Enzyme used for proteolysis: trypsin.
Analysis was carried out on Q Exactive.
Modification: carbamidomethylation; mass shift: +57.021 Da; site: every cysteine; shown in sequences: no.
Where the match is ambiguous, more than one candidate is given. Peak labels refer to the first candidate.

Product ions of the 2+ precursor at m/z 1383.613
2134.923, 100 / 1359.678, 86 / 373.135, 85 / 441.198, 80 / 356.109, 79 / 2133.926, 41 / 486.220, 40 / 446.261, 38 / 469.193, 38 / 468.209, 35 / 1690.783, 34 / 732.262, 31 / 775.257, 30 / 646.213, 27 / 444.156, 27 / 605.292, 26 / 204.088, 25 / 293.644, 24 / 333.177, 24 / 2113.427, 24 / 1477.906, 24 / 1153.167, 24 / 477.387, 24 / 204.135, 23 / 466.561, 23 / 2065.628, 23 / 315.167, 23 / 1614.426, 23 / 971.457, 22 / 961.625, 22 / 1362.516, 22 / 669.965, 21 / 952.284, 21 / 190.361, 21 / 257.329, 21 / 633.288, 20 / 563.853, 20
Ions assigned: 204.135 = y2 +GK, 333.177 = y3 +E, 446.261 = y4 +L, 1359.678 = y12, 1690.783 = y15 +SDE, 2133.926 = y19, 373.135 = b3 +QED, 486.220 = b4 +L, 633.288 = b5 +F, 315.167 = y3-H2O, 356.109 = b3-NH3, 468.209 = b4-H2O, 469.193 = b4-NH3, 605.292 = a5, 444.156 = internal PDCA, 646.213 = internal PDCASD, 2134.923 = y19+i
Proposed peptide: QEDLFPDCASDEPALTTDEWLEGK (prob. 0.90)
Bond coverage: 8 of 23
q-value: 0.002
Measured neutral mass: 2765.211 Da
Order taken from the database: Q1-D3, P6-A9, S10-E12, P13-W20, G23-K24